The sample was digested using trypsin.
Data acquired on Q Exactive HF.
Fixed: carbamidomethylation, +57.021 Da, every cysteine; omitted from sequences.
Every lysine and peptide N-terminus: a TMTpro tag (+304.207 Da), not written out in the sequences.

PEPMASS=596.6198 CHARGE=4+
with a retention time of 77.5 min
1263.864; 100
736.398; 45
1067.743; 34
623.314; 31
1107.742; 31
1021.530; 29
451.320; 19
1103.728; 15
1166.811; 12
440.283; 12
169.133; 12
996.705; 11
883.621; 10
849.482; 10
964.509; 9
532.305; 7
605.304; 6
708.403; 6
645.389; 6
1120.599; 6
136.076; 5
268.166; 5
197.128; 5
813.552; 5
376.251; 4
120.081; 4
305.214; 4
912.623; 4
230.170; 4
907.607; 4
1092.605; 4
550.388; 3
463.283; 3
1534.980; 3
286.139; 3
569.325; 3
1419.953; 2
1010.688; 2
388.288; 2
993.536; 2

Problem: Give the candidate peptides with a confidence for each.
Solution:
#1 ASCLLDGVPVALKK (confidence 99%)

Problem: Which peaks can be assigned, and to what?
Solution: {"169.13": "VP-CO internal", "197.13": "VP internal", "268.17": "PVA internal", "286.14": "LDG internal", "305.21": "intact tag", "376.25": "b1", "451.32": "y1", "463.28": "b2", "605.30": "b3-H2O", "623.31": "b3", "708.40": "a4", "736.40": "b4", "813.55": "PVALK internal", "849.48": "b5", "883.62": "y2", "964.51": "b6", "993.54": "a7", "996.71": "y3", "1021.53": "b7", "1067.74": "y4", "1092.61": "a8", "1120.60": "b8", "1166.81": "y5", "1263.86": "y6", "1419.95": "y8", "1534.98": "y9"}

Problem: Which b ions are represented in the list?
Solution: b1, b2, b3, b4, b5, b6, b7 and b8.

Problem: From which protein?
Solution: Serine/threonine-protein kinase Nek7 (Nek7, D3ZBE5), residues 51 to 64.

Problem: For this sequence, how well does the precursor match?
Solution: m/z (calc) = 596.6195; error = +0.4 ppm.

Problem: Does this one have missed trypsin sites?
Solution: Missed after K13; count 1.